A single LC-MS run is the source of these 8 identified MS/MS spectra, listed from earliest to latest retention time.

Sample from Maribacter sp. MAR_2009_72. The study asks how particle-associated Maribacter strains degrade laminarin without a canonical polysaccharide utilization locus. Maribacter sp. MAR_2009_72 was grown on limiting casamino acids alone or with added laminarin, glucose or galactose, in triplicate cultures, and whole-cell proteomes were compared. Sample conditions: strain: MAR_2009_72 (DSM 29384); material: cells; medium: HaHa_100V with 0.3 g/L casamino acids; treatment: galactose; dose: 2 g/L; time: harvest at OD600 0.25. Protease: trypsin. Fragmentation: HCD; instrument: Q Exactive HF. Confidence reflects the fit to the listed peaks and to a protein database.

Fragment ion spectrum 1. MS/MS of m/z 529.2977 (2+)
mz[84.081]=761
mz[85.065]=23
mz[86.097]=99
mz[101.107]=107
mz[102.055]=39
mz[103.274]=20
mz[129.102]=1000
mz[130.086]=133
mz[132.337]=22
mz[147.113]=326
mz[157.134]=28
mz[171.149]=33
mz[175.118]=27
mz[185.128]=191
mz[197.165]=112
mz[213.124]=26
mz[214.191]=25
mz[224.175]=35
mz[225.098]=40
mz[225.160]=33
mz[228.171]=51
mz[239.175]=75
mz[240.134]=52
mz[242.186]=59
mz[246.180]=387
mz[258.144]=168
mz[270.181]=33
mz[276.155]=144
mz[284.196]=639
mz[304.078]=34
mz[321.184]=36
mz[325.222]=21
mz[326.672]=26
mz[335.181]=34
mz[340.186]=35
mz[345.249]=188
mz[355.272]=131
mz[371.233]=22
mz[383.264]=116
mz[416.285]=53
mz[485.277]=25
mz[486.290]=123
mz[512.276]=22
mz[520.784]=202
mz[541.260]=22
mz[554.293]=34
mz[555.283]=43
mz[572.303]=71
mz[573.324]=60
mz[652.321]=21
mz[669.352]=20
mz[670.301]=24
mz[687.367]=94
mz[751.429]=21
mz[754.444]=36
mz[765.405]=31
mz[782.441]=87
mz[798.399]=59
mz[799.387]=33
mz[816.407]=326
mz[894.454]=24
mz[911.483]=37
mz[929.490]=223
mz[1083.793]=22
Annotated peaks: 84.081 = Imm-K-NH3 | 86.097 = Imm-L/I | 101.107 = a(1) | 102.055 = Imm-E | 129.102 = y(1)-H2O | 130.086 = y(1)-NH3 | 147.113 = y(1) | 214.191 = a(2) | 224.175 = b(2)-H2O | 225.160 = b(2)-NH3 | 242.186 = b(2) | 258.144 = y(2)-H2O | 276.155 = y(2) | 326.672 = b(6)-NH3++ | 335.181 = b(6)++ | 340.186 = int PIE | 486.290 = y(4) | 520.784 = prec-NH3++ | 554.293 = b(5)-H2O | 572.303 = b(5) | 573.324 = y(5) | 669.352 = b(6) | 687.367 = y(6) | 754.444 = a(7) | 782.441 = b(7) | 798.399 = y(7)-H2O | 799.387 = y(7)-NH3 | 816.407 = y(7) | 894.454 = b(8)-NH3 | 911.483 = b(8) | 929.490 = y(8)
Likeliest peptide: KIENSPIEK [confident]
Measured neutral mass: 1056.581 Da

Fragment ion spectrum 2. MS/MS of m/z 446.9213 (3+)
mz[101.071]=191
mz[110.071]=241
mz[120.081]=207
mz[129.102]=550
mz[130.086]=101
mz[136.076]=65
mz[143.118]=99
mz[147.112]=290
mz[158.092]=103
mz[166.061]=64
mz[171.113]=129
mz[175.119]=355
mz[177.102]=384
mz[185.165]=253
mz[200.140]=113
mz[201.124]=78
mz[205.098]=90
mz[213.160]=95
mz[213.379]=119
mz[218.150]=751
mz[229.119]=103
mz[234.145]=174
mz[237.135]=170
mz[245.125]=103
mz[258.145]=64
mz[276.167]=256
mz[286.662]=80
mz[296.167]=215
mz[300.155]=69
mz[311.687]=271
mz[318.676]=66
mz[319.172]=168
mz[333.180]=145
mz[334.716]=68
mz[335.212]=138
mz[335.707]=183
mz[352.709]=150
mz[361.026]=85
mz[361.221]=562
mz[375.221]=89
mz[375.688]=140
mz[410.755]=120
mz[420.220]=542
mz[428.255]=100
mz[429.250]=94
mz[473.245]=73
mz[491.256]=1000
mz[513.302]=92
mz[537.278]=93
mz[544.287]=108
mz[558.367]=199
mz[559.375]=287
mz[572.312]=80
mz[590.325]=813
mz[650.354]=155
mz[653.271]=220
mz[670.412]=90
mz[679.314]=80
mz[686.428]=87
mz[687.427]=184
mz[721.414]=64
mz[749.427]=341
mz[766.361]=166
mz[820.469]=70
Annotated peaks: 110.071 = Imm-H | 158.092 = y(1)-NH3 | 175.119 = y(1) | 237.135 = b(2) | 286.662 = y(6)-H2O++ | 319.172 = y(3) | 375.221 = b(7)++ | 420.220 = y(4) | 473.245 = y(5)-H2O | 491.256 = y(5) | 537.278 = b(5) | 572.312 = y(6)-H2O | 590.325 = y(6) | 650.354 = b(6) | 749.427 = b(7)
Likeliest peptide: VHKGDLVVATSGR [confident]
Measured neutral mass: 1337.742 Da

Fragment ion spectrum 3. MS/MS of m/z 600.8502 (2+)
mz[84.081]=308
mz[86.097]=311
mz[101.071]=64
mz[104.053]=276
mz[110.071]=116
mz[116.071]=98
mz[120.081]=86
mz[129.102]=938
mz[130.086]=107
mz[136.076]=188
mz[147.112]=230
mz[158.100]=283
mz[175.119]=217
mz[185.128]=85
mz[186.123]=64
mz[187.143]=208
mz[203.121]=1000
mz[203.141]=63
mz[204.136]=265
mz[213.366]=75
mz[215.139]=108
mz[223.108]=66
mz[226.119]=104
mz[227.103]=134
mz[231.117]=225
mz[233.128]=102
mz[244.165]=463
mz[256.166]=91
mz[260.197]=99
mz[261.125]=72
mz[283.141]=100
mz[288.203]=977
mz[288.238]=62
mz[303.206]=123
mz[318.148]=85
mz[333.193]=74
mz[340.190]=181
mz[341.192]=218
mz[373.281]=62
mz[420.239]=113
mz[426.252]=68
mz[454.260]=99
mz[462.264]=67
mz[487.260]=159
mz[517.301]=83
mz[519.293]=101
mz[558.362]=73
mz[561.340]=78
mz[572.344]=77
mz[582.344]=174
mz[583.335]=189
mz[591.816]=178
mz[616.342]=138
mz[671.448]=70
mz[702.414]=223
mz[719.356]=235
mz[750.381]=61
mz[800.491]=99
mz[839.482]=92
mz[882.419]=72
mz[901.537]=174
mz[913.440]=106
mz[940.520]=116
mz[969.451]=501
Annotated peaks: 84.081 = Imm-K-NH3 | 86.097 = Imm-L/I | 129.102 = y(1)-H2O | 130.086 = y(1)-NH3 | 147.112 = y(1) | 186.123 = y(2)-H2O | 204.136 = y(2) | 283.141 = b(3)-NH3 | 303.206 = y(3) | 519.293 = b(11)-NH3++ | 558.362 = y(6) | 572.344 = y(11)++ | 671.448 = y(7) | 800.491 = y(8) | 901.537 = y(9)
Likeliest peptide: GNKTEIAALVGK [probable]
Measured neutral mass: 1199.686 Da
Further peaks fit a co-eluting peptide: MVSYSDEQIK/2 at m/z 600.29, with 231.117 = b(2) | 260.197 = y(2) | 318.148 = b(3) | 517.301 = y(4) | 719.356 = y(6) | 882.419 = y(7) | 969.451 = y(8)

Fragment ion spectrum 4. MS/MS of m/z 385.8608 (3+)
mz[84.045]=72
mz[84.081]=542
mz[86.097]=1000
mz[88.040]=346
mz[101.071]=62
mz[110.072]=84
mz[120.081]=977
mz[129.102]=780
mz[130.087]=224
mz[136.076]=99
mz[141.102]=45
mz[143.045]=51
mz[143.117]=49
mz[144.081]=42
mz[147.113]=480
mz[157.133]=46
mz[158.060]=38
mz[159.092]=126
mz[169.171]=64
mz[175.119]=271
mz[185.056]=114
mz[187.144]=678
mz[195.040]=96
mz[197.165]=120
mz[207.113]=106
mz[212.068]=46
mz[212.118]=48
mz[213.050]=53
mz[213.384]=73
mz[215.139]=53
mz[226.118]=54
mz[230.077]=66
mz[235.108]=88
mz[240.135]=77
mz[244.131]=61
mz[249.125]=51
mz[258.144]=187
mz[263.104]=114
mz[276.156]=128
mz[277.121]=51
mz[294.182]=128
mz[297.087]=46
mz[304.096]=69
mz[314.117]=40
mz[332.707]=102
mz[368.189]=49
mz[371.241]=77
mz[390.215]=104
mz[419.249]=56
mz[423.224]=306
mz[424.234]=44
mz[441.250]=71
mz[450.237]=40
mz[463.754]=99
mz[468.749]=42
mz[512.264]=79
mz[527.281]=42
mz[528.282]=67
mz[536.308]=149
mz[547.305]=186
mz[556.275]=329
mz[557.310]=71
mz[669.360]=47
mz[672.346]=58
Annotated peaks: 84.045 = Imm-E-H2O | 84.081 = Imm-K-NH3 | 86.097 = Imm-L/I | 88.040 = a(1) | 120.081 = Imm-F | 129.102 = y(1)-H2O | 130.087 = y(1)-NH3 | 147.113 = y(1) | 212.068 = b(2)-H2O | 212.118 = y(3)++ | 213.050 = b(2)-NH3 | 230.077 = b(2) | 235.108 = int FD-CO | 244.131 = int DK | 249.125 = int FE-CO | 258.144 = y(2)-H2O | 263.104 = int FD | 276.156 = y(2) | 277.121 = int FE | 332.707 = y(5)++ | 390.215 = y(6)++ | 423.224 = y(3) | 463.754 = y(7)++ | 512.264 = y(8)-NH3++ | 536.308 = y(4)
Likeliest peptide: DNFDKLFEK [confident]
Measured neutral mass: 1154.561 Da

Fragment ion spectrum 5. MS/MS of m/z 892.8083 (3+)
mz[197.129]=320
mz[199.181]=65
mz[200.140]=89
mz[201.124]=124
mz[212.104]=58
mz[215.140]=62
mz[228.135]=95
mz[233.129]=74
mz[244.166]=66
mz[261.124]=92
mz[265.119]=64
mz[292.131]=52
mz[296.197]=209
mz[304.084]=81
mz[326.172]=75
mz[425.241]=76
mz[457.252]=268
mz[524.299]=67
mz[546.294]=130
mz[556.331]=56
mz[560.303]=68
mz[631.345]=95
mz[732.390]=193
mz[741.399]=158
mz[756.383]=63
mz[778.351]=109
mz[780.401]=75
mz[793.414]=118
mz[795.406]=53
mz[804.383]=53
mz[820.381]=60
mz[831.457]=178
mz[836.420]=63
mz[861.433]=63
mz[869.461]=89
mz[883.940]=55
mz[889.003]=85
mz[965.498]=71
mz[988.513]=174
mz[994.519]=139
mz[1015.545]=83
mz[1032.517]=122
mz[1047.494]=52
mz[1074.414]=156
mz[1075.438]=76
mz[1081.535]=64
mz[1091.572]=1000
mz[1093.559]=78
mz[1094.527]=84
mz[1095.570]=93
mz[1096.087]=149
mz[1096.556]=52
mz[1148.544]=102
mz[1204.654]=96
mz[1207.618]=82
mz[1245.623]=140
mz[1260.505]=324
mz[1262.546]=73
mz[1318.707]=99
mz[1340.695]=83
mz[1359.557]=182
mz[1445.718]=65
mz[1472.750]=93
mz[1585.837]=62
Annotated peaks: 200.140 = b(2) | 201.124 = int LS | 228.135 = int IN | 233.129 = int PY-CO | 244.166 = y(2) | 261.124 = int PY | 296.197 = b(3)-NH3 | 425.241 = b(4)-NH3 | 546.294 = y(11)++ | 560.303 = y(6) | 631.345 = y(7) | 732.390 = y(8) | 793.414 = b(15)++ | 831.457 = y(9) | 869.461 = b(9)-H2O | 965.498 = y(19)-H2O++ | 994.519 = y(10) | 1015.545 = b(10) | 1091.572 = y(11) | 1204.654 = y(12) | 1245.623 = b(12) | 1318.707 = y(13) | 1340.695 = b(13)-H2O | 1472.750 = b(14) | 1585.837 = b(15)
Likeliest peptide: AKIELSSSAQTEINLPYVTATASGPK [probable]
Measured neutral mass: 2675.403 Da

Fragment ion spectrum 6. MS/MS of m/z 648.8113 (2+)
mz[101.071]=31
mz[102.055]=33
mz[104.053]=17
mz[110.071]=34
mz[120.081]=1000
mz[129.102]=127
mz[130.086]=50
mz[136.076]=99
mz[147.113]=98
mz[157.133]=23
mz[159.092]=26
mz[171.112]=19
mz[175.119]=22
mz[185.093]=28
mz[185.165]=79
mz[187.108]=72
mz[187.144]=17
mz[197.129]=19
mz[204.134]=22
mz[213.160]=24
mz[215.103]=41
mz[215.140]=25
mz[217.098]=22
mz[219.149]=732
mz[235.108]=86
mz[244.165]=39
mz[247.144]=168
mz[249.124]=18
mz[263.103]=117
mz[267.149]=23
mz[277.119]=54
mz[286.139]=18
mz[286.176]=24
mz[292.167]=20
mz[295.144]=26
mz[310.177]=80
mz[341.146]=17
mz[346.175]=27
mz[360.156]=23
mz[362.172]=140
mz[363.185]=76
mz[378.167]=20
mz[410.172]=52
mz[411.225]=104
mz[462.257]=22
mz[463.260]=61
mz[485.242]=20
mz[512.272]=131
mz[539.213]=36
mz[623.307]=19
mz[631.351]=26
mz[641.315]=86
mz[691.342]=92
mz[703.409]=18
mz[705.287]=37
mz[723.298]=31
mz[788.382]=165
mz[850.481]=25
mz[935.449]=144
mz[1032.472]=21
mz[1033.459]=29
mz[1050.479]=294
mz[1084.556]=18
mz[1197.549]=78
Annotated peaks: 102.055 = Imm-E | 120.081 = Imm-F | 129.102 = y(1)-H2O | 130.086 = y(1)-NH3 | 136.076 = Imm-Y | 147.113 = y(1) | 219.149 = a(2) | 235.108 = int FD-CO | 247.144 = b(2) | 249.124 = int FE-CO | 263.103 = int FD | 267.149 = int FF-CO | 277.119 = int FE | 292.167 = y(2)-H2O | 295.144 = int FF | 310.177 = y(2) | 360.156 = int FET-H2O | 362.172 = b(3) | 378.167 = int FET | 410.172 = int FDF | 411.225 = y(3) | 512.272 = y(4) | 539.213 = int DFFE | 623.307 = y(5)-H2O | 641.315 = y(5) | 788.382 = y(6) | 935.449 = y(7) | 1032.472 = y(8)-H2O | 1033.459 = y(8)-NH3 | 1050.479 = y(8) | 1197.549 = y(9)
Likeliest peptide: VFDFFETTYK [confident]
Measured neutral mass: 1295.608 Da

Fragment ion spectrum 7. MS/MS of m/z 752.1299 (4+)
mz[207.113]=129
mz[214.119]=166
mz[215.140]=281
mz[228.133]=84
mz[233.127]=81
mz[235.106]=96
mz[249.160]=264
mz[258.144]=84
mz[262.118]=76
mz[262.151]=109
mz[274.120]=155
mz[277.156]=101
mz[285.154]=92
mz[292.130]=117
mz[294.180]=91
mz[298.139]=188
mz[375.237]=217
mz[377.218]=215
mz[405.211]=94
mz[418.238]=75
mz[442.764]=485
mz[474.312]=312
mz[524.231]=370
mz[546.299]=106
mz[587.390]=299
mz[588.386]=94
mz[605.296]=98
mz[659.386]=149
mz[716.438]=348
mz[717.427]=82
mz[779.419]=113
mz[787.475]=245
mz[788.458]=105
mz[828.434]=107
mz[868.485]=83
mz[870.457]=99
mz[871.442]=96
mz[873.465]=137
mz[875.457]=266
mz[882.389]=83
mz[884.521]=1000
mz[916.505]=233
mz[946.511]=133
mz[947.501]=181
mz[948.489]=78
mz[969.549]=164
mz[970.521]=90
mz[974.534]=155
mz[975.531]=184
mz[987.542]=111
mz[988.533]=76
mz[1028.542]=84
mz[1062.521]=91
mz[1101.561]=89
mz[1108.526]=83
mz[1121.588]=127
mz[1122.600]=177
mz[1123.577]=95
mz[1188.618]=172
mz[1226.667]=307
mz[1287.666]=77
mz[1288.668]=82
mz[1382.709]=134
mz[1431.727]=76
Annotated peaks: 207.113 = a(2) | 235.106 = b(2) | 258.144 = int SGI | 262.151 = y(2) | 274.120 = b(3)-H2O | 292.130 = b(3) | 298.139 = int PAE | 375.237 = y(3) | 377.218 = a(4) | 405.211 = b(4) | 442.764 = y(8)++ | 474.312 = y(4) | 587.390 = y(5) | 605.296 = b(6) | 716.438 = y(6) | 787.475 = y(7) | 884.521 = y(8) | 1287.666 = y(13) | 1288.668 = y(13) M+1 | 1431.727 = b(13)
Likeliest peptide: FSGIAEIEDLRTVTGEGSDGSPAEIVISR [probable]
Measured neutral mass: 3004.490 Da
Further peaks fit a co-eluting peptide: NVASTLGINPYFVSEIQTAAR/3 at m/z 751.06, with 214.119 = b(2) | 285.154 = b(3) | 546.299 = y(5) | 659.386 = y(6) | 875.457 = y(8) | 974.534 = y(9)

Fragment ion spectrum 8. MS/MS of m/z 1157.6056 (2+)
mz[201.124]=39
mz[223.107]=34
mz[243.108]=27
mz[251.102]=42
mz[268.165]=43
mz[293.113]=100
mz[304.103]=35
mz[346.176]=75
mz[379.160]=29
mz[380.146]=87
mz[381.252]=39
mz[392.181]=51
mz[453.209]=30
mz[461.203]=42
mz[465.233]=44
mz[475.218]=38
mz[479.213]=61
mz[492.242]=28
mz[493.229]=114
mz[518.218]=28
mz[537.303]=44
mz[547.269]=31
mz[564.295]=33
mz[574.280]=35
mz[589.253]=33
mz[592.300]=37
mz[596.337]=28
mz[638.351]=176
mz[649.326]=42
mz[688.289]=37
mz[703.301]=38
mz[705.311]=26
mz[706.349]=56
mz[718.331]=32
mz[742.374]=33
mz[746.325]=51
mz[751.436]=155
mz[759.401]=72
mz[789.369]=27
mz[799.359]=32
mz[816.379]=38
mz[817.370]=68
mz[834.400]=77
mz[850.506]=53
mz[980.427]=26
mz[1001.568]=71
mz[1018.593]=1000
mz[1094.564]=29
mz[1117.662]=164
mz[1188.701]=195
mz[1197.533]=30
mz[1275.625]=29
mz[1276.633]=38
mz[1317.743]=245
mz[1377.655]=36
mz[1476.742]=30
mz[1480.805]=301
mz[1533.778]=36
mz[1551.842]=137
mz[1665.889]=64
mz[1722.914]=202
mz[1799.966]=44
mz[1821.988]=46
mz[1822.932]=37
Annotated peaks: 201.124 = b(2) | 223.107 = int SY-CO | 243.108 = int GNA | 251.102 = int SY | 268.165 = int AVP | 293.113 = int YE | 346.176 = b(3)-H2O | 379.160 = int TNY | 380.146 = int SYE | 381.252 = int PAVI | 392.181 = int YEV | 465.233 = a(4) | 475.218 = b(4)-H2O | 479.213 = int SYEV | 492.242 = int ITNY | 493.229 = b(4) | 537.303 = y(4) | 592.300 = b(5) | 596.337 = int PAVITN | 638.351 = y(5) | 649.326 = b(6) | 751.436 = y(6) | 817.370 = b(8)-NH3 | 834.400 = b(8) | 850.506 = y(7) | 1001.568 = y(9)-NH3 | 1018.593 = y(9) | 1117.662 = y(10) | 1188.701 = y(11) | 1197.533 = b(11) | 1317.743 = y(12) | 1480.805 = y(13) | 1551.842 = y(14) | 1665.889 = y(15) | 1722.914 = y(16) | 1821.988 = y(17)
Likeliest peptide: LSYEVGNAYEAVPAVITNYLK [confident]
Measured neutral mass: 2313.197 Da